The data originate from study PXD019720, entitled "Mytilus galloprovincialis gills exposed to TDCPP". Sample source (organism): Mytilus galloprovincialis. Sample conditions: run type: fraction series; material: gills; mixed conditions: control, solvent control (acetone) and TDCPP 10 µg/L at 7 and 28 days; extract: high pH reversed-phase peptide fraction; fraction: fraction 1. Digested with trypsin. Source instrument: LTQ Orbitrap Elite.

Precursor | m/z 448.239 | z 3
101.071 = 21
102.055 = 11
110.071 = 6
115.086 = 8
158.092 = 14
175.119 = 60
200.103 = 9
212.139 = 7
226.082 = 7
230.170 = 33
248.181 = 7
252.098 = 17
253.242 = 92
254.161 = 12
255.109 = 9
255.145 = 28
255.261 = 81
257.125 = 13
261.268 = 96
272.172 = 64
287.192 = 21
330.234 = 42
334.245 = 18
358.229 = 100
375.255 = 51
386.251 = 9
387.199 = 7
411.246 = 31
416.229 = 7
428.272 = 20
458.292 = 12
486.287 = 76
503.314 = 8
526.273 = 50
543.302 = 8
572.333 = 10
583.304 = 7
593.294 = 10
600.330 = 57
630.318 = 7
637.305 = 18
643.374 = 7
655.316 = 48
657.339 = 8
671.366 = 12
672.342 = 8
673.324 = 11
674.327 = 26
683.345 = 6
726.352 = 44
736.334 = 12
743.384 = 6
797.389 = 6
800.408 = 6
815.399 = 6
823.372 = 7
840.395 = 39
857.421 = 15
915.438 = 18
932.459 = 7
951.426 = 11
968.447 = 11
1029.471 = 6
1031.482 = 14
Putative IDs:
- [+229.1629]-GAQNAEDRPR - high, 99%
Modified residues: a TMT 6/10/11-plex tag on the N-terminus
Chemical formula: C51[13C]4H92N19[15N]O19
Monoisotopic mass: 1341.6952 Da
Matched intensity: 60%
Bond coverage: 9 of 9
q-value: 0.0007
From protein: Uncharacterized protein (MGAL_10B001231, A0A8B6GDL8)
Position in protein: 194-203
Organism: Mytilus galloprovincialis
Observed mass: 1341.695 Da
Labelled peaks: 358.229 b2, 486.287 b3, 272.172 y2, 175.119 y1, 600.330 b4, 526.273 y4-NH3, 655.316 y5-NH3, 726.352 y6-NH3, 330.234 a2, 840.395 y7-NH3, 230.170 intact tag, 411.246 y3-NH3, 255.145 y2-NH3, 101.071 imm Q, 287.192 b1, 428.272 y3, 915.438 b7, 857.421 y7, 158.092 y1-NH3, 671.366 b5, 458.292 a3, 254.161 y2-H2O, 102.055 imm E, 968.447 y8-NH3, 572.333 a4, 200.103 int. AQ, 543.302 y4, 672.342 y5, 643.374 a5, 583.304 b4-NH3, 743.384 y6, 800.408 b6